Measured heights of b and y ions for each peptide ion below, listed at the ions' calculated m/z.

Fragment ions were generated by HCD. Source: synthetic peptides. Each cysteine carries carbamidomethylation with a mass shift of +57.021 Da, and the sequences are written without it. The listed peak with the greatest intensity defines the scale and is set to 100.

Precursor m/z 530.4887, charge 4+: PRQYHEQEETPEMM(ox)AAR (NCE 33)
175.119;22 = y1
232.618;3 = y4(2+)
246.156;11 = y2
254.161;4 = b2
298.138;15 = y5(2+)
317.193;55 = y3
341.675;13 = b5(2+)
406.196;19 = b6(2+)
411.186;28 = y7(2+)
433.530;4 = b10(3+)
464.229;52 = y4
470.225;39 = b7(2+)
526.231;11 = y9(2+)
534.747;77 = b8(2+)
545.283;10 = b4
590.752;8 = y10(2+)
595.269;45 = y5
599.268;100 = b9(2+)
649.792;92 = b10(2+)
682.342;24 = b5
698.318;3 = b11(2+)
724.312;12 = y6
762.839;39 = b12(2+)
811.385;26 = b6
821.364;8 = y7
828.360;3 = b13(2+)
939.443;10 = b7
1068.486;4 = b8

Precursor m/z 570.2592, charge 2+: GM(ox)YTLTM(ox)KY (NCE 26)
182.081;32 = y1
205.064;71 = b2
310.176;22 = y2
368.127;18 = b3
457.212;17 = y3
468.231;9 = y7(2+)
469.175;13 = b4
479.722;3 = b8(2+)
541.748;8 = y8(2+)
558.259;42 = y4
582.259;6 = b5
671.343;30 = y5
683.307;3 = b6
772.391;53 = y6
830.342;4 = b7
935.454;100 = y7

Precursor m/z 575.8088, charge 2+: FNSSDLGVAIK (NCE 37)
147.113;76 = y1
244.166;3 = y5(2+)
260.197;52 = y2
262.119;86 = b2
331.234;100 = y3
349.151;15 = b3
430.302;21 = y4
487.324;77 = y5
600.408;67 = y6
715.435;45 = y7
802.467;36 = y8
889.499;74 = y9
1003.542;21 = y10

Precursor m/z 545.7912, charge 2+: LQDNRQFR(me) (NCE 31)
189.135;21 = y1
242.150;10 = b2
310.685;2 = y4(2+)
336.203;3 = y2
357.177;2 = b3
367.706;100 = y5(2+)
425.220;13 = y6(2+)
464.262;7 = y3
489.249;8 = y7(2+)
627.321;3 = b5
755.379;4 = b6
849.433;3 = y6
902.448;10 = b7

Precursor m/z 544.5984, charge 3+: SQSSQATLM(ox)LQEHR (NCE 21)
216.098;26 = b2
303.130;3 = b3
522.269;2 = y8(2+)
557.787;4 = y9(2+)
621.817;3 = y10(2+)
665.333;12 = y11(2+)
708.849;100 = y12(2+)

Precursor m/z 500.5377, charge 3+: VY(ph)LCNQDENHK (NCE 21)
147.113;26 = y1
264.132;9 = y4(2+)
343.105;41 = b2
385.675;7 = y6(2+)
398.215;9 = y3
456.189;28 = b3
522.712;29 = y8(2+)
527.257;12 = y4
579.254;100 = y9(2+)
616.220;28 = b4
642.284;84 = y5
700.769;87 = y10(2+)
730.263;25 = b5

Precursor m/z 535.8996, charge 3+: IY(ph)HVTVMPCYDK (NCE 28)
147.113;14 = y1
341.647;26 = y5(2+)
347.652;14 = b5(2+)
407.167;12 = y6(2+)
425.203;7 = y3
494.180;13 = b3
585.234;8 = y4
593.248;10 = b4
682.286;100 = y5
694.296;16 = b5
793.364;23 = b6
813.327;18 = y6
912.395;4 = y7
924.405;3 = b7